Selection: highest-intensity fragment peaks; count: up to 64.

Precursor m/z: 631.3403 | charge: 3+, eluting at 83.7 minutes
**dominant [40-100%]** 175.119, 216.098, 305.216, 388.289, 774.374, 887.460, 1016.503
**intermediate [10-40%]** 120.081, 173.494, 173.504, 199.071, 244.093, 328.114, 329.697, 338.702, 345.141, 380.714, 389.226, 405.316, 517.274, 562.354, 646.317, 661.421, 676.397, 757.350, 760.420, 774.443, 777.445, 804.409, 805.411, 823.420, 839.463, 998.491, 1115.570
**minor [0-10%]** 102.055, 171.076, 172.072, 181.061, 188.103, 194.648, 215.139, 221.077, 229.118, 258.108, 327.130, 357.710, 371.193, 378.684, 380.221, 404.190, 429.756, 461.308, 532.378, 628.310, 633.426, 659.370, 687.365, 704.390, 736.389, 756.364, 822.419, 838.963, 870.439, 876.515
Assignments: 887.460 (y(7)), 1016.503 (y(8)), 774.374 (y(6)), 216.098 (b(2)), 175.119 (y(1)), 305.216 (tag ion), 562.354 (int EK[TMTpro]), 646.317 (y(5)), 517.274 (y(4)), 1115.570 (y(9)), 389.226 (b(4)++), 345.141 (b(3)), 199.071 (b(2)-NH3), 757.350 (y(6)-NH3), 998.491 (y(8)-H2O), 328.114 (b(3)-NH3), 661.421 (int EK[TMTpro]V), 777.445 (b(4)), 774.443 (y(10)++), 839.463 (y(11)++ M+1), 244.093 (int NE), 760.420 (b(4)-NH3), 380.714 (b(4)-NH3++), 676.397 (int NEK[TMTpro]), 756.364 (y(6)-H2O), 229.118 (int VE), 838.963 (y(11)++), 404.190 (y(3)), 380.221 (b(4)-H2O++), 371.193 (int ELQ), 102.055 (imm. E), 870.439 (y(7)-NH3), 327.130 (b(3)-H2O), 532.378 (int K[TMTpro]V), 876.515 (b(5)), 188.103 (a(2)), 378.684 (y(6)-H2O++), 258.108 (int QE), 429.756 (b(5)-H2O++), 628.310 (y(5)-H2O)
Top hit: TNEK[TMTpro]VELQELNDR
Assignment confidence: 0.99
PTMs: a TMTpro tag on K4
Mass error: +1.0 ppm
Matched intensity: 71%
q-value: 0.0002
Observed mass: 1890.999 Da
Order not shown by the fragments: T1-N2, N11-D12

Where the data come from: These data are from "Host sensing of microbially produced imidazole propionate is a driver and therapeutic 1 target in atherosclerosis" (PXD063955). Taxon: Mus musculus. Digestion of the proteins employed trypsin. The mass spectrometer used was Orbitrap Fusion, with HCD as the fragmentation method.